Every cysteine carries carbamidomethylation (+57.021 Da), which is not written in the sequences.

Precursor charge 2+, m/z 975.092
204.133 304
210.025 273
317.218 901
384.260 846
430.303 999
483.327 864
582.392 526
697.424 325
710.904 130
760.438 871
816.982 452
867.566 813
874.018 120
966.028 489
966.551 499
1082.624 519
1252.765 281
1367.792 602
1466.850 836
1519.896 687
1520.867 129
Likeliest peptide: ALKAVVDKEQPQLVILGK
Estimated confidence: 99%
Modifications: none
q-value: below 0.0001
Source protein: Electron transfer flavoprotein subunit beta (etfB, Q88F96)
Protein's organism: Pseudomonas putida
Order not fixed by the main ion series: A1-A4, K8-Q10, P11-L13, G17-K18
Marked peaks: y2+ at 204.133; y3+ at 317.218; b4+ at 384.260; y4+ at 430.303; b5+ at 483.327; b6+ at 582.392; b7+ at 697.424; b13++ at 710.904; b14++ at 760.438; b15++ at 816.982; y8+ at 867.566; y16-H2O++ at 874.018; b10+ at 1082.624; y11+ at 1252.765; y12+ at 1367.792; y13+ at 1466.850; b14+ at 1519.896

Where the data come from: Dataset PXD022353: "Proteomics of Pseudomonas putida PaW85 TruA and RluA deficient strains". In terms of species, the sample is from Pseudomonas putida KT2440. Sample conditions: strain: PaW85 (KT2440 isogenic); material: whole cells; genotype: rluA deletion; medium: M9 glucose + casamino acids; time: mid-log phase. Protease used: trypsin. The instrument was LTQ Orbitrap XL.